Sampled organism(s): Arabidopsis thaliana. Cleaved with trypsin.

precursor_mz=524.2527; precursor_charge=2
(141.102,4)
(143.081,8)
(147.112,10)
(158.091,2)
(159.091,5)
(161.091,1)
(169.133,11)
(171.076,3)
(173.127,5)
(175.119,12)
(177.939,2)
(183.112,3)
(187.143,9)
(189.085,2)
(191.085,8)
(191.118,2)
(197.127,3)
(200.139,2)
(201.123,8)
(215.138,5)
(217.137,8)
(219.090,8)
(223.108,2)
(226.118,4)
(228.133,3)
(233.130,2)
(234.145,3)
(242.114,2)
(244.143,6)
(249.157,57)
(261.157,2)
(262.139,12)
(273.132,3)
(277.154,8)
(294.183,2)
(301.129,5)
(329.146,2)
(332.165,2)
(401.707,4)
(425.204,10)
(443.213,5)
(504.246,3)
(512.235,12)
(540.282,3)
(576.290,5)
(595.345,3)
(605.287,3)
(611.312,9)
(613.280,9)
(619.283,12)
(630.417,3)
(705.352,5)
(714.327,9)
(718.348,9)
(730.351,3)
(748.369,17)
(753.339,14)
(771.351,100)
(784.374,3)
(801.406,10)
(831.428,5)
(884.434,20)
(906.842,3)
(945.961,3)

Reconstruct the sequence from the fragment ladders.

A neutral mass of 1046.491 Da follows from the precursor at m/z 524.2527 with charge 2+.

y series, read from the C-terminus, starting from water plus a proton (19.018):
y1 147.112: +128.094 = K
y2 262.139: +115.027 = D
y3 425.204: +163.065 = Y
y4 512.235: +87.031 = S
y5 613.280: +101.045 = T
y6 714.327: +101.047 = T
y7 771.351: +57.024 = G
y8 884.434: +113.083 = L/I
Delta mass, final y ion to intact peptide (MH+): 163.06 = Y

The peptide comes out as YLGTTSYDK, calculated mass 1046.492 Da. The masses do not tell L from I, so that choice is not read from the ladders.

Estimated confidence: almost certain
Labelled peaks: 147.112 y1, 262.139 y2, 425.204 y3, 512.235 y4, 613.280 y5, 714.327 y6, 771.351 y7, 884.434 y8, 277.154 b2, 753.339 y7-H2O, 605.287 b6-H2O, 249.157 a2, 161.091 int(TS-CO), 171.076 int(TS-H2O), 189.085 int(TS)